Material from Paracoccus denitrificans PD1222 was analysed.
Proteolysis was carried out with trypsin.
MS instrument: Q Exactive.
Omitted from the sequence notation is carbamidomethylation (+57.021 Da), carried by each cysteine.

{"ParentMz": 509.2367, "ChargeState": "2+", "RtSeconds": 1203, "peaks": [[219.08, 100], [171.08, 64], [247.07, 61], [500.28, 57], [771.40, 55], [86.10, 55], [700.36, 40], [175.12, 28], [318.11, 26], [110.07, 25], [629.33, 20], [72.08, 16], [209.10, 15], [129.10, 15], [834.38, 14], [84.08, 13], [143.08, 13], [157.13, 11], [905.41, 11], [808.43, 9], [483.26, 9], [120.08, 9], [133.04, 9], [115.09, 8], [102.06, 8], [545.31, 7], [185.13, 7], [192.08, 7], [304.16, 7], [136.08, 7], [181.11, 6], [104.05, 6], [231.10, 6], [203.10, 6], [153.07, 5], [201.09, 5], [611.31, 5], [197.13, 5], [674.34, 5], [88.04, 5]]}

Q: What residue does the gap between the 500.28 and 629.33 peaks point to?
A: Peak-to-peak difference 129.05; matches glutamate (E), residue mass 129.04.

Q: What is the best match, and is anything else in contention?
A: DMAAEPVER [0.99]

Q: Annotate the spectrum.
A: 72.08: imm V, 88.04: a1, 102.06: imm E, 104.05: imm M, 115.09: internal AA-CO, 143.08: internal AA, 175.12: y1, 197.13: internal PV, 201.09: internal AE, 219.08: a2, 247.07: b2, 304.16: y2, 318.11: b3, 483.26: y4-NH3, 500.28: y4, 611.31: y5-H2O, 629.33: y5, 700.36: y6, 771.40: y7